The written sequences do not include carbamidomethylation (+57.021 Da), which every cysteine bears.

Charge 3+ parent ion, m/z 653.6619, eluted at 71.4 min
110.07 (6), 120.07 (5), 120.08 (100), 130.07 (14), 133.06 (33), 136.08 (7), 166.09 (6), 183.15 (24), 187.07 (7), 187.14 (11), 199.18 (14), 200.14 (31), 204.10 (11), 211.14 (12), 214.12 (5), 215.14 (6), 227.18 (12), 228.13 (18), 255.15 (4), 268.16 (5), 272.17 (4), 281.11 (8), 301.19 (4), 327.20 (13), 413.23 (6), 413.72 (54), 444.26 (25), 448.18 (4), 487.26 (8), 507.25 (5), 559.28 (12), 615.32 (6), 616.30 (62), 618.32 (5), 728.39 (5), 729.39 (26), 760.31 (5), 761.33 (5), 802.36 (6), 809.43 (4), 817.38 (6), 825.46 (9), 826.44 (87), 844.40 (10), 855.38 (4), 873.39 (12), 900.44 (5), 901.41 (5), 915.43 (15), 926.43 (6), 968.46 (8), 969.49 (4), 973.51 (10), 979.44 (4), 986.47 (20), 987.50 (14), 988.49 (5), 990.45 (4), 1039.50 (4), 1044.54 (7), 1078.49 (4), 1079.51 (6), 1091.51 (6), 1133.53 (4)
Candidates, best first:
#1 LLETEEEAAFPLGN[Deamidated]ATPR - firm, 99%
Error: +0.3 ppm
Bond coverage: 10 of 17
Fragment matches:
272.17	y2
444.26	y4
559.28	y5
616.30	y6
729.39	y7
826.44	y8
413.72	y8^2
973.51	y9
487.26	y9^2
1044.54	y10
227.18	b2
844.40	b7
915.43	b8
986.47	b9
1133.53	b10
255.15	y2-NH3
214.12	y4-NH3^2
968.46	b9-H2O
199.18	a2
183.15	internal PL-CO
187.07	internal N[Deamidated]A
211.14	internal PL
268.16	internal PLG
120.08	F immonium

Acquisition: Sample organism: Rattus norvegicus. The sample: material: decellularized polycaprolactone fiber reinforced biotube. Digested with trypsin. The peptide ions were fragmented by HCD; the mass spectrometer was Orbitrap Fusion.